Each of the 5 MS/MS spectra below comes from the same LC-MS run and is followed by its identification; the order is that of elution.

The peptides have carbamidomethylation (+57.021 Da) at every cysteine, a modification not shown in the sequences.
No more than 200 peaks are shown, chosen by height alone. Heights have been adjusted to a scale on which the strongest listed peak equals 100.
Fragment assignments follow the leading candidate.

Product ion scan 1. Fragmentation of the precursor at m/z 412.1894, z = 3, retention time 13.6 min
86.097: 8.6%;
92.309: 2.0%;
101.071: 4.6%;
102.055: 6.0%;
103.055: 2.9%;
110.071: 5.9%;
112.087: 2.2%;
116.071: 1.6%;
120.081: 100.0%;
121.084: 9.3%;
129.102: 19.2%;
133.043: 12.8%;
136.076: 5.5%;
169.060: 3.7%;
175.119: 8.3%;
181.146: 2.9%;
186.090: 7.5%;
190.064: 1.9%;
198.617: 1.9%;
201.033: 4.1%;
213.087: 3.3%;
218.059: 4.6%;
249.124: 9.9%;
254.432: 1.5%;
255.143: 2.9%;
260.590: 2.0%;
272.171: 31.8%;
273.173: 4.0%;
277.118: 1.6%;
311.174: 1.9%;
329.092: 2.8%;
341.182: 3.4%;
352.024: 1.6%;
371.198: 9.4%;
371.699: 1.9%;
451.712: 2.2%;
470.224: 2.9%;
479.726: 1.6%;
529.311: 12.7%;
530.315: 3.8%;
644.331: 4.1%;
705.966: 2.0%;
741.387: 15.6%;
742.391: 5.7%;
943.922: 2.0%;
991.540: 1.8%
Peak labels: {"175.119": "y1", "272.171": "y2", "529.311": "y4", "644.331": "y5", "741.387": "y6", "371.198": "y6^2", "479.726": "y8^2", "277.118": "b2", "255.143": "y2-NH3", "249.124": "a2", "190.064": "int GC-CO", "213.087": "int PD", "218.059": "int GC", "341.182": "int PDK", "470.224": "int PDKE", "102.055": "immonium E", "112.087": "immonium R-NH3", "120.081": "immonium F", "133.043": "immonium C(cam)", "121.084": "immonium F+i", "273.173": "y2+i", "371.699": "y6^2+i", "530.315": "y4+i", "742.391": "y6+i"}
Likeliest peptide: FEGCPDKEPR (confidence 99%)
Theoretical neutral mass: 1233.5448 Da | Bonds covered: 6 of 9 | Protein's organism: Mus musculus | Measured neutral mass: 1233.546 Da

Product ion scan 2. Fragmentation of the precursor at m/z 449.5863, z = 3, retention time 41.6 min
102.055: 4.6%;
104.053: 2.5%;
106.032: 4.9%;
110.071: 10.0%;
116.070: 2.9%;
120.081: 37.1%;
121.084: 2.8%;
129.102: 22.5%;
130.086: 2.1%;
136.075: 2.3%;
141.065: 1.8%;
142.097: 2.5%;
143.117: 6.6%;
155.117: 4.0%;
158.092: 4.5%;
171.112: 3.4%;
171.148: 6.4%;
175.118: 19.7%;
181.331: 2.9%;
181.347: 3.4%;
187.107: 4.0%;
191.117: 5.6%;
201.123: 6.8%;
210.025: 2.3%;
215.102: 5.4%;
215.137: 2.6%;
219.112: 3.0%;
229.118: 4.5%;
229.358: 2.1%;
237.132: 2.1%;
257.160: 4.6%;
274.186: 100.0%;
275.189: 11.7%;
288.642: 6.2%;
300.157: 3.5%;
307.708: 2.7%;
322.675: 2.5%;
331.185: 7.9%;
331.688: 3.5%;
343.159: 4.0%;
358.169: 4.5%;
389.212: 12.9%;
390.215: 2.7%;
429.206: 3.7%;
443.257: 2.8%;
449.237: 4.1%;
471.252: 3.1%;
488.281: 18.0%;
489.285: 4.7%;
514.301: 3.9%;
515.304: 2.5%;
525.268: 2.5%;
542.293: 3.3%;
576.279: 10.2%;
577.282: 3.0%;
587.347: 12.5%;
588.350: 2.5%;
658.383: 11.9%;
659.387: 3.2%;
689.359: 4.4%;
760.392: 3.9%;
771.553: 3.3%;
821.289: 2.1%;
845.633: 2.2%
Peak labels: {"175.118": "y1", "274.186": "y2", "389.212": "y3", "488.281": "y4", "587.347": "y5", "658.383": "y6", "219.112": "b2", "576.279": "b5", "288.642": "b5^2", "689.359": "b6", "760.392": "b7", "158.092": "y1-NH3", "257.160": "y2-NH3", "471.252": "y4-NH3", "191.117": "a2", "143.117": "int AV-CO", "171.112": "int AV", "187.107": "int VD-CO", "201.123": "int DL-CO", "215.102": "int VD", "229.118": "int DL", "300.157": "int DLA", "343.159": "int NDL", "358.169": "int KND", "429.206": "int AKND", "120.081": "immonium F", "121.084": "immonium F+i", "275.189": "y2+i", "390.215": "y3+i", "489.285": "y4+i", "577.282": "b5+i", "588.350": "y5+i", "659.387": "y6+i"}
Likeliest peptide: FAKNDLAVVDVR (confidence 99%)
Theoretical neutral mass: 1345.7354 Da | Bonds covered: 8 of 11 | Protein's organism: Mus musculus | Measured neutral mass: 1345.737 Da

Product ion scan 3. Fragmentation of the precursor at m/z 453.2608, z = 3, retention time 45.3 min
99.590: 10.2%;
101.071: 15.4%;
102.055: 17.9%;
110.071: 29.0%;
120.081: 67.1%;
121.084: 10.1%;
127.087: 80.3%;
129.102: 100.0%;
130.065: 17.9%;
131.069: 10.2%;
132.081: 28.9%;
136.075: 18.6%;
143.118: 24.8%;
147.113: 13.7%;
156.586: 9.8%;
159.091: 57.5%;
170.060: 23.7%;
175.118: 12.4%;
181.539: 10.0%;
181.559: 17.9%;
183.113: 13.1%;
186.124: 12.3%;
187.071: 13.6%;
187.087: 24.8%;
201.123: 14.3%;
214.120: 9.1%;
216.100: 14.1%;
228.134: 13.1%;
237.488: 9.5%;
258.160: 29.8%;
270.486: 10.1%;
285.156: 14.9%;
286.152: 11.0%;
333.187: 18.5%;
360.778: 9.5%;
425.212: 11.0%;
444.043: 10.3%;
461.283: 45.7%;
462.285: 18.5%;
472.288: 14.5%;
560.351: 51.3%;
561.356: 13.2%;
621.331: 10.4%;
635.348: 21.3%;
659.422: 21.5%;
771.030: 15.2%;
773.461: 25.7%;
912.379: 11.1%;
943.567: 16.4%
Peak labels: {"175.118": "y1", "333.187": "y3", "461.283": "y4", "560.351": "y5", "659.422": "y6", "773.461": "y7", "943.567": "y9", "472.288": "y9^2", "286.152": "b2", "621.331": "y11-NH3^2", "258.160": "a2", "285.156": "int GLN", "102.055": "immonium E", "159.091": "immonium W", "462.285": "y4+i", "561.356": "y5+i"}
Likeliest peptide: VWEGLNVVKTGR (confidence 99%)
Theoretical neutral mass: 1356.7514 Da | Bonds covered: 8 of 11 | Measured neutral mass: 1356.761 Da

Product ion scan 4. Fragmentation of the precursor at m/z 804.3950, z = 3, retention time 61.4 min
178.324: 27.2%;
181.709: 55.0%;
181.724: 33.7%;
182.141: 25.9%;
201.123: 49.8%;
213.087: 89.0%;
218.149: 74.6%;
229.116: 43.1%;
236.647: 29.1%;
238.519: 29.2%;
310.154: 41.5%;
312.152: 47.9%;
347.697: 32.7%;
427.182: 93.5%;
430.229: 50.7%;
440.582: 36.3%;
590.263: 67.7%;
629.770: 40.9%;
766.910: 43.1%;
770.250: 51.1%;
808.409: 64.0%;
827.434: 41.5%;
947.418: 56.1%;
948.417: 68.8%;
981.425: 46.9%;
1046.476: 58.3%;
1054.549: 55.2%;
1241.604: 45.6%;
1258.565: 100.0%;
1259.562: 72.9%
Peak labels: {"218.149": "y2", "430.229": "y4", "590.263": "y5", "947.418": "y8", "1046.476": "y9", "1258.565": "y11", "1054.549": "b10", "201.123": "y2-NH3", "347.697": "b7-NH3^2", "808.409": "b8-H2O", "213.087": "int PD", "427.182": "int PDVD", "1259.562": "y11+i"}
Likeliest peptide: ELKGPSVDVEVPDVDLECPDAK (confidence 90%)
Theoretical neutral mass: 2410.1574 Da | Bonds covered: 7 of 21 | Protein's organism: Mus musculus | Measured neutral mass: 2410.163 Da

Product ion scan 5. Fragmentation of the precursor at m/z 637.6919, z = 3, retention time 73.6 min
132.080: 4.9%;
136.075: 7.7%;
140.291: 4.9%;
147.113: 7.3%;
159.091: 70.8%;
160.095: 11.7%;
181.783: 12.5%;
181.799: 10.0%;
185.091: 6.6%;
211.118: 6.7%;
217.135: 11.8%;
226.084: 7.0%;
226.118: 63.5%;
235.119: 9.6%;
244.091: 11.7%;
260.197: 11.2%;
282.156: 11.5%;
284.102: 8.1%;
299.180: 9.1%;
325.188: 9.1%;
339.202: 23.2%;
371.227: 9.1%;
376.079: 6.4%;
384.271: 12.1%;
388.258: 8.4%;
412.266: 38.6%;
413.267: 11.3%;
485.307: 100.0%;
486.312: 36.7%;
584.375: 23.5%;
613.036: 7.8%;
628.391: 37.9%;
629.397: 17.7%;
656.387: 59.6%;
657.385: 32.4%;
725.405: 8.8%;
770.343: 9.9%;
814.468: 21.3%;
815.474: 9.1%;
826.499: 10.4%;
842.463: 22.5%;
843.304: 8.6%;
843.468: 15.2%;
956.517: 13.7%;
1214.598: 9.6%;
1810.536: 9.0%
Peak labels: {"147.113": "y1", "260.197": "y2", "388.258": "y3", "485.307": "y4", "584.375": "y5", "826.499": "y7", "299.180": "b3", "412.266": "b4", "656.387": "b6", "842.463": "b7", "956.517": "b8", "1214.598": "b10", "371.227": "y3-NH3", "211.118": "b2-NH3", "282.156": "b3-NH3", "384.271": "a4", "628.391": "a6", "814.468": "a7", "226.084": "int NE-H2O", "226.118": "int PQ", "244.091": "int NE", "325.188": "int VPQ", "339.202": "int PQI", "159.091": "immonium W", "160.095": "immonium W+i", "413.267": "b4+i", "486.312": "y4+i", "629.397": "a6+i", "657.385": "b6+i", "815.474": "a7+i", "843.468": "b7+i"}
Likeliest peptide: ARALPFWNEEIVPQIK (confidence 99%)
Theoretical neutral mass: 1910.0414 Da | Bonds covered: 12 of 15 | Protein's organism: Mus musculus | Measured neutral mass: 1910.054 Da

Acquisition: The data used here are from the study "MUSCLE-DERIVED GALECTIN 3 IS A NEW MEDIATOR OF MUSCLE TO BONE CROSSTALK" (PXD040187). Organism of origin: Mus musculus. Proteins were subjected to digestion with trypsin. The mass spectrometer used for acquisition was Q Exactive.